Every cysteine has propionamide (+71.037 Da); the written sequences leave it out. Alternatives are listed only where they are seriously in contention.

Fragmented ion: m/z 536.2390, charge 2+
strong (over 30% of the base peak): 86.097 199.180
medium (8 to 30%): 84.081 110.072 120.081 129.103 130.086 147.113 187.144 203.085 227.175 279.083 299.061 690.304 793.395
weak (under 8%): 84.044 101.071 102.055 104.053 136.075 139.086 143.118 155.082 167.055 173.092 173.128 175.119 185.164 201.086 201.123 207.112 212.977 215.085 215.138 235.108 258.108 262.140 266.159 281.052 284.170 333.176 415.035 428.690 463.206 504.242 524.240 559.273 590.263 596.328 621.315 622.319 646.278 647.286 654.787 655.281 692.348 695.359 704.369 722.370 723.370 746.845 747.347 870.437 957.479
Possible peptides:
  M(ox)MTGGFFHK	65%
  MM(ox)TGGFFHK	35%
Too few site-determining ions to place the modification firmly.
Source protein: 4-aminobutyrate aminotransferase, mitochondrial (ABAT, Q9BGI0)
Location: 359-367
Measured neutral mass: 1070.463 Da
Explained peaks, taking the likeliest candidate: y_1 147.113; y_2 284.170; y_6 692.348; y_7 793.395; b_2 279.083; y_1-H2O 129.103; y_1-NH3 130.086; y_2-H2O 266.159; b_2-CH4SO 215.085; precursor-CH4SO++ 504.242; K-NH3 immonium 84.081; M immonium 104.053; H immonium 110.072; F immonium 120.081

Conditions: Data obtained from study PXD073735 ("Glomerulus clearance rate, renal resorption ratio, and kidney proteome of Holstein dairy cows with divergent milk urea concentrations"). Species: Bos taurus. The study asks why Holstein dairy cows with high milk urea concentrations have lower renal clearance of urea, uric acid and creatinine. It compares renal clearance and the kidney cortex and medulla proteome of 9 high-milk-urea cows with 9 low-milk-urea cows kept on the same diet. Experimental condition: strain: German Holstein; material: kidney cortex and medulla; medium: total mixed ration, 15% crude protein. Cleavage enzyme: trypsin. Run on Q Exactive HF.